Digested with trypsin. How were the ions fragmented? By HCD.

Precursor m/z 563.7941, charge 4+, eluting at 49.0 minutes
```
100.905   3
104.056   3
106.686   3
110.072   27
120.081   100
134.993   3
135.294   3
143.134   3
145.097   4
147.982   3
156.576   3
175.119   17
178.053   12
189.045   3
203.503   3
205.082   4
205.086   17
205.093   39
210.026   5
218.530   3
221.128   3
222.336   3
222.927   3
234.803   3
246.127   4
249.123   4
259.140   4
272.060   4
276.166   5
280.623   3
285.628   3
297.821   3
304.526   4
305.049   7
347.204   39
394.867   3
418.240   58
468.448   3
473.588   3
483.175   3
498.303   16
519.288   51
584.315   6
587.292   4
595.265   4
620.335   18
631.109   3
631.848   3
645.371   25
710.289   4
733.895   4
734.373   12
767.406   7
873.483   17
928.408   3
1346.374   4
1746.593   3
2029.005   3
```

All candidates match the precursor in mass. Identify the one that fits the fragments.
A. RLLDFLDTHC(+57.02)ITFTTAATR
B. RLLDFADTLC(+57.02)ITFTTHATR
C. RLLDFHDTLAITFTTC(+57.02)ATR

RLLDFLDTHC(+57.02)ITFTTAATR (A). Per candidate, the matched b and y ions number 10 for A, 5 for B and 5 for C.

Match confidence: 0.99
Fragment annotation: immonium H = 110.072, immonium F = 120.081, y1 = 175.119, TF-CO internal = 221.128, TF internal = 249.123, y2-NH3 = 259.140, y2 = 276.166, y3 = 347.204, y4 = 418.240, b4 = 498.303, y5 = 519.288, y6 = 620.335, b5 = 645.371, b12-H2O++ = 734.373, y7 = 767.406, b7 = 873.483